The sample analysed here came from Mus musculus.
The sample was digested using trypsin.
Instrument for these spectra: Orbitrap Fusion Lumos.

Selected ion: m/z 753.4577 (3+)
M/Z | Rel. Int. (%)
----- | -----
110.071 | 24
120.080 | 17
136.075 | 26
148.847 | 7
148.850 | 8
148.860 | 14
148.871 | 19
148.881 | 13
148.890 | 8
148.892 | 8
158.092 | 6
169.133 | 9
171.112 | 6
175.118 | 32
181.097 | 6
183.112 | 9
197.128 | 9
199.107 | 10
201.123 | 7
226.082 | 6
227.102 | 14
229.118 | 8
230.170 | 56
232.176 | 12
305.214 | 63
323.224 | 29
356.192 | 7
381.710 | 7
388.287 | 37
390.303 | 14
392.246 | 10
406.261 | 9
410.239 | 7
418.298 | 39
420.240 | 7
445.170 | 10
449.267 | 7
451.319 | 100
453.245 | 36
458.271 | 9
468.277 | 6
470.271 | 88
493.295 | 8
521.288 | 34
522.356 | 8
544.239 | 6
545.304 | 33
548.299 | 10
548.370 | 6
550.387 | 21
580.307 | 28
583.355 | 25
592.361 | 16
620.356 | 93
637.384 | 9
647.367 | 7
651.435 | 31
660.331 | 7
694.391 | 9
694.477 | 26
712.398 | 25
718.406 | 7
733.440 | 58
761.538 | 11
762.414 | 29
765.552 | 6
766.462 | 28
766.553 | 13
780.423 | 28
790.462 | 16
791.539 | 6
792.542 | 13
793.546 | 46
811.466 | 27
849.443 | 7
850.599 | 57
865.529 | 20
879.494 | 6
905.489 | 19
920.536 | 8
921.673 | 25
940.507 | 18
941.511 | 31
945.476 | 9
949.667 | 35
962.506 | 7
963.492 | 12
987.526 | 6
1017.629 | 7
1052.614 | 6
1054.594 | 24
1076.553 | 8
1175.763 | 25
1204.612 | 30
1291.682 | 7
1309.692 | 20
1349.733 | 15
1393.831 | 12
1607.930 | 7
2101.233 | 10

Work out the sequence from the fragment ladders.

Precursor record: m/z 753.4577 | charge 3+ | neutral mass 2257.351 Da.

y series, C-terminal residue first, counted from water plus a proton (19.018):
y1 451.319: +432.301 = K(+304.21)
y2 550.387: +99.068 = V
y3 651.435: +101.048 = T
y4 766.462: +115.027 = D
y5 865.529: +99.067 = V
y(n) 1309.692: +444.163 = a stretch that the mass alone does not identify
Gap between the last y ion and the whole peptide (MH+): 948.67 = a stretch that the mass alone does not identify

Reading from the N-terminal end, the b series starts at a proton (1.007):
b1 418.298: +417.291 = L/I with the terminal +304.21
b2 850.599: +432.301 = K(+304.21)
b3 949.667: +99.068 = V
b5 1175.763: +226.096 = perhaps E + P (order unknown)
b(n) 1393.831: +218.068 = perhaps A + M(+15.99), or M + S (order unknown)
b(n) 1607.930: +214.099 = perhaps D + V (order unknown)
Delta mass, final b ion to full peptide (MH+ minus water): 632.42 = a stretch that the mass alone does not identify

So far the sequence reads (+304.21)-LK(+304.21)V[gap 226.096][gap 218.068]VDTVK(+304.21), with masses in place of the unread parts. L = Leu or Ile.

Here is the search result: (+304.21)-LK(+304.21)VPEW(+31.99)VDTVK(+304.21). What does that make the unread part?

The gap of 226.096 is PE, calculated 226.095.
The gap of 218.068 is W(+31.99), calculated 218.069.
Whole peptide: calculated 2257.350 Da, measured 2257.351.

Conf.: strong
Peak annotations: 305.21 tag ion, 390.30 a1, 418.30 b1, 445.17 int(PEW(+31.99)), 451.32 y1, 544.24 int(VPEW(+31.99)), 550.39 y2, 651.44 y3, 766.46 y4, 850.60 b2, 865.53 y5, 921.67 a3, 949.67 b3, 1175.76 b5, 1291.68 y8-H2O, 1309.69 y8, 1393.83 b6, 1607.93 b8